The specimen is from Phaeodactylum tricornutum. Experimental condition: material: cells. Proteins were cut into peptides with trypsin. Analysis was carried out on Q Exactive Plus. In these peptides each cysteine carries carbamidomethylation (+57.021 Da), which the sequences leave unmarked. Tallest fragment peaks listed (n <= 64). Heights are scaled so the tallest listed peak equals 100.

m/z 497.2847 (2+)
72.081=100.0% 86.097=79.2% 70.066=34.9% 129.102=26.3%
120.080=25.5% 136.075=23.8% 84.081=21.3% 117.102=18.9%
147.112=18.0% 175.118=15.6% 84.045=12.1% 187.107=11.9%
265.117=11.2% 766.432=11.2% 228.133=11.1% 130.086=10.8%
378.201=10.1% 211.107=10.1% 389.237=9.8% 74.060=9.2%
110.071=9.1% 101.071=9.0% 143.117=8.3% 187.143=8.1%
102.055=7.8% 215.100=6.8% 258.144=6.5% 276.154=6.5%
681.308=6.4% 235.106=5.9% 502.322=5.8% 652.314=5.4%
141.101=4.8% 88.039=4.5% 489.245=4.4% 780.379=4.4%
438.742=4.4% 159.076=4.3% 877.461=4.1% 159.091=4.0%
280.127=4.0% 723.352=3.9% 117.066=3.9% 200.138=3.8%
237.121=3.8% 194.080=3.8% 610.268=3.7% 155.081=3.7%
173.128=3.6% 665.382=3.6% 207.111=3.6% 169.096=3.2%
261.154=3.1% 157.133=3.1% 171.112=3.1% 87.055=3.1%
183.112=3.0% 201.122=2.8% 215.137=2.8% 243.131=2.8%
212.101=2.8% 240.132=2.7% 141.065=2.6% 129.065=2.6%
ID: VQTYLLEK
ID confidence: confident, 99%
Formula: C46H76N10O14 | Bond coverage: 6 of 7 | Source protein: Myosin D (C6JVY6) | Position in protein: 268-275
Peak assignments: immonium V (72.08), immonium T (74.06), immonium E-H2O (84.05), immonium K-NH3 (84.08), immonium L/I (86.10), immonium Q (101.07), immonium E (102.06), y1-H2O (129.10), y1-NH3 (130.09), immonium Y (136.08), y1 (147.11), a2 (200.14), b2-NH3 (211.11), internal LE-CO (215.14), b2 (228.13), internal TY-CO (237.12), internal LE (243.13), y2-H2O (258.14), internal TY (265.12), y2 (276.15), internal TYL (378.20), y3 (389.24), y7-H2O++ (438.74), y4 (502.32), y5 (665.38), y6 (766.43), y7-NH3 (877.46)